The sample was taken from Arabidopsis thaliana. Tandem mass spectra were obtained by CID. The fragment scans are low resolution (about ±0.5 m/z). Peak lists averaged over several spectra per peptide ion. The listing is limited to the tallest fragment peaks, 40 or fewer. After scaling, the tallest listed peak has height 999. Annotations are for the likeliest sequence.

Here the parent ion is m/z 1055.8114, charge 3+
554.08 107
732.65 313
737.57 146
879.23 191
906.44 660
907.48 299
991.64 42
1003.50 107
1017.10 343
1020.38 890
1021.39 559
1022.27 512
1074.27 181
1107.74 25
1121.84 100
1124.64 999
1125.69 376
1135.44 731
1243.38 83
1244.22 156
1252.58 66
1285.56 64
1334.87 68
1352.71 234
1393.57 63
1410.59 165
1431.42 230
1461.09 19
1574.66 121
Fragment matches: 554.08 -> b6-H2O++; 732.65 -> b9++; 737.57 -> b1; 906.44 -> y7; 907.48 -> y7 iso1; 991.64 -> b5-H2O; 1003.50 -> y8-NH3; 1020.38 -> y8; 1021.39 -> y8 iso1; 1107.74 -> b6-NH3; 1124.64 -> b6; 1125.69 -> b6 iso1; 1135.44 -> y9; 1243.38 -> b17++; 1334.87 -> b8; 1393.57 -> y11-NH3; 1410.59 -> y11
Candidate peptides:
- [iTRAQ8plex]-K[iTRAQ8plex]AGGSDPLEEYC[Carbamidomethyl]N[Deamidated]DNPETDEC[Carbamidomethyl]R (very likely)
PTMs: an iTRAQ 8-plex tag on the N-terminus, an iTRAQ 8-plex tag on K1, carbamidomethylation on C12, deamidation on N13 and carbamidomethylation on C21
Calculated mass: 3164.4124 Da
Bond coverage: 9 of 21
Source protein: Calvin cycle protein CP12-1, chloroplastic (CP12-1, O22914)
Position in protein: 99-120
Stretches of unproven order: A2-D6, P7-L8, E10-Y11, C12-N13, P16-E17, T18-R22